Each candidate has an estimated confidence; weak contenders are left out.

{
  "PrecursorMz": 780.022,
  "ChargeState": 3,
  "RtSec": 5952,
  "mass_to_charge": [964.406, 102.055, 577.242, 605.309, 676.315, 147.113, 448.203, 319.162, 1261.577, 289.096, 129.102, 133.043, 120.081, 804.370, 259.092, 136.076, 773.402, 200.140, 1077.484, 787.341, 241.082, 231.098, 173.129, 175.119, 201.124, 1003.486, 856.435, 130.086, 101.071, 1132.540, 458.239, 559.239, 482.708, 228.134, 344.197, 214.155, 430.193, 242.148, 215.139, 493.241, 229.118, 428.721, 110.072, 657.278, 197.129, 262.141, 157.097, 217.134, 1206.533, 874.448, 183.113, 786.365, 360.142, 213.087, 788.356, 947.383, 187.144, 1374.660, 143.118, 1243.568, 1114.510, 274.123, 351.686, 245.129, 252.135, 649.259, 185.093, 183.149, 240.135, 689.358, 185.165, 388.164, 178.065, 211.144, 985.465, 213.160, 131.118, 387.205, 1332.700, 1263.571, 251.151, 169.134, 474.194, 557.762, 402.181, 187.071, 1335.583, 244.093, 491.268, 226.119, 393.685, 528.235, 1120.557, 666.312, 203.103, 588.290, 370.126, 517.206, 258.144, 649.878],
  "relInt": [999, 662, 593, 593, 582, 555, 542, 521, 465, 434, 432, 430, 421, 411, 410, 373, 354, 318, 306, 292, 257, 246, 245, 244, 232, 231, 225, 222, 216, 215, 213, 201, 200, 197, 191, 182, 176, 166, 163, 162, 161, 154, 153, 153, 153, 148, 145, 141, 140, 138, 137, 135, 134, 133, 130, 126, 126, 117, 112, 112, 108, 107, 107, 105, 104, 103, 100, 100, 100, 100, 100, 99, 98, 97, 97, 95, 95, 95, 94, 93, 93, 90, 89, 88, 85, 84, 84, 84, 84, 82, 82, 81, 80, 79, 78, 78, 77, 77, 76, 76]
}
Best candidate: FPVFNPATEEELC(+57.02)QVEEGDK, strong, 85%; else PFVFNPATEEELC(+57.02)QVEEGDK, very weak, 10%
PTMs: carbamidomethylation on C13; Calculated monoisotopic mass: 2337.0471 Da; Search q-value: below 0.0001; Protein match: Aldehyde dehydrogenase 1A1 (ALDH1A1, P00352); Neutral mass: 2337.044 Da; Stretches of unproven order: F1-P2, P6-A7
Assignments (best match):
m/z 101.071: imm Q
m/z 102.055: imm E
m/z 120.081: imm F
m/z 129.102: y1-H2O
m/z 130.086: y1-NH3
m/z 133.043: imm C(cam)
m/z 147.113: y1
m/z 169.134: internal-PV-CO
m/z 187.071: internal-EG
m/z 197.129: internal-PV
m/z 200.140: internal-QV-CO
m/z 201.124: internal-VE-CO
m/z 203.103: internal-TE-CO
m/z 213.087: internal-TE-H2O
m/z 217.134: a2
m/z 228.134: internal-QV
m/z 229.118: internal-VE
m/z 231.098: internal-TE
m/z 241.082: internal-EE-H2O
m/z 245.129: b2
m/z 259.092: internal-EE
m/z 262.141: y2
m/z 274.123: internal-LC(+57.02)
m/z 289.096: internal-C(+57.02)Q
m/z 319.162: y3
m/z 344.197: b3
m/z 360.142: internal-TEE
m/z 388.164: internal-C(+57.02)QV
m/z 393.685: y7-H2O^2
m/z 402.181: internal-LC(+57.02)Q
m/z 430.193: y4-H2O
m/z 448.203: y4
m/z 458.239: internal-PVFN
m/z 474.194: y8-NH3^2
m/z 482.708: y8^2
m/z 491.268: b4
m/z 517.206: internal-C(+57.02)QVE
m/z 559.239: y5-H2O
m/z 577.242: y5
m/z 588.290: b5-NH3
m/z 605.309: b5
m/z 657.278: internal-PATEEE
m/z 676.315: y6
m/z 773.402: b7
m/z 786.365: y7-H2O
m/z 787.341: y7-NH3
m/z 804.370: y7
m/z 856.435: b8-H2O
m/z 874.448: b8
m/z 947.383: y8-NH3
m/z 964.406: y8
m/z 985.465: b9-H2O
m/z 1003.486: b9
m/z 1077.484: y9
m/z 1114.510: b10-H2O
m/z 1132.540: b10
m/z 1206.533: y10
m/z 1243.568: b11-H2O
m/z 1261.577: b11
m/z 1335.583: y11
m/z 1374.660: b12

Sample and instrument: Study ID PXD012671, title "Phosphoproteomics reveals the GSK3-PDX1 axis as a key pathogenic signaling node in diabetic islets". The study covers Homo sapiens and Mus musculus. Sample conditions: material: pancreatic islets. Proteins were proteolysed with trypsin. Spectra were acquired by HCD fragmentation; the instrument was Q Exactive.